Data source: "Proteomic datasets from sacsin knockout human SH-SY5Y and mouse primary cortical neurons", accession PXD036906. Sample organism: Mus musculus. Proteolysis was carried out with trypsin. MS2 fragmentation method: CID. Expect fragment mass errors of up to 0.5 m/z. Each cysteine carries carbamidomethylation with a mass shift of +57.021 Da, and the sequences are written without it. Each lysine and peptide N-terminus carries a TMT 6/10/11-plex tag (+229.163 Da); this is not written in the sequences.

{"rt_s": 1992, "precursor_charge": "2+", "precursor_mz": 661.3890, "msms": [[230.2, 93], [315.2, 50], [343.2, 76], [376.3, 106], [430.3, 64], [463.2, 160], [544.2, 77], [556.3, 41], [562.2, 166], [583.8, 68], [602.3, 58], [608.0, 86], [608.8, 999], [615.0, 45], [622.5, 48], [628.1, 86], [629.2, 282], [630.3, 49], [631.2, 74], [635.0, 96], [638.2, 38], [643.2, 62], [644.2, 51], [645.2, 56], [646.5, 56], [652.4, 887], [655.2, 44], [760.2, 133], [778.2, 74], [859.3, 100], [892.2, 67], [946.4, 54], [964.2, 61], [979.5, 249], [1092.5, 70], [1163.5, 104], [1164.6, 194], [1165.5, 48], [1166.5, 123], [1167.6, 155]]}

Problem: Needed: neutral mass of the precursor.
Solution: 1320.763 Da, found by subtracting 1.00728 from the m/z and multiplying the difference by 2.

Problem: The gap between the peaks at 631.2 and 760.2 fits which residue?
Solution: Observed 129.0, residue mass 129.0, matched to glutamate (E).

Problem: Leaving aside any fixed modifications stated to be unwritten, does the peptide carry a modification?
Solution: No modifications to list.

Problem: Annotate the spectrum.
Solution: y1 (376.3), y2 (463.2), y3 (562.2), y5 (778.2), y6 (892.2), y7 (979.5), b1 (343.2), b2 (430.3), b4 (631.2), b5 (760.2), b6 (859.3), b7 (946.4), a1 (315.2), parent-H2O²⁺ (652.4)

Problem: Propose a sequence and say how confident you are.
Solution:
- LSNSEVSK | confident, 99%

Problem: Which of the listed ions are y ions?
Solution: y1, y2, y3, y5, y6 and y7.

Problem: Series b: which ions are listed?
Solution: b1, b2, b4, b5, b6 and b7.

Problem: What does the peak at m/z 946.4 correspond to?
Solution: The m/z 946.4 peak is b7, meaning the first 7 residues (LSNSEVS), charge 1+.